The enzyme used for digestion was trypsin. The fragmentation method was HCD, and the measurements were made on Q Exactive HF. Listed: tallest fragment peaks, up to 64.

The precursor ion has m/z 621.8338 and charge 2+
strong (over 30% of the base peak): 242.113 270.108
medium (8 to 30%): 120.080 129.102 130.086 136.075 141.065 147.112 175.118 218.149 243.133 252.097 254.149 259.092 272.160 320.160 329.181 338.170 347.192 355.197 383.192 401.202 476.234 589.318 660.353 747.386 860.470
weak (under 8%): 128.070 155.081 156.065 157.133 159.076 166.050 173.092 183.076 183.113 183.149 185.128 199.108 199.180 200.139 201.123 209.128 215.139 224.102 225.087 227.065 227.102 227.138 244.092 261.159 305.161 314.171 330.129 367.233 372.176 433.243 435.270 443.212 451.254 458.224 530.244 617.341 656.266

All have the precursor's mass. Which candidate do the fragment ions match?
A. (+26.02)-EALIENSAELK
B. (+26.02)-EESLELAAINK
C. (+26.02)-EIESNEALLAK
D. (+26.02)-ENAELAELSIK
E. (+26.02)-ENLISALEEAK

E fits best. Looking at matched b and y ions, we get 3 for A, 3 for B, 3 for C, 3 for D and 11 for E.

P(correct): 0.90
Peaks accounted for: 270.108 -> b2+ | 242.113 -> a2+ | 747.386 -> y7+ | 129.102 -> y1-H2O+ | 383.192 -> b3+ | 147.112 -> y1+ | 218.149 -> y2+ | 272.160 -> int. ISA | 329.181 -> y3-H2O+ | 860.470 -> y8+ | 401.202 -> int. SALE | 252.097 -> b2-H2O+ | 476.234 -> y4+ | 130.086 -> y1-NH3+ | 355.197 -> a3+ | 243.133 -> int. LE | 254.149 -> int. ISA-H2O | 347.192 -> y3+ | 589.318 -> y5+ | 141.065 -> int. SA-H2O | 660.353 -> y6+ | 259.092 -> int. EE | 128.070 -> a1+ | 372.176 -> int. LEE | 458.224 -> y4-H2O+ | 185.128 -> int. AL | 215.139 -> int. LE-CO | 159.076 -> int. SA | 201.123 -> y2-NH3+ | 200.139 -> y2-H2O+ | 443.212 -> int. ALEE | 330.129 -> int. EEA | 314.171 -> int. ALE | 157.133 -> int. AL-CO | 156.065 -> b1+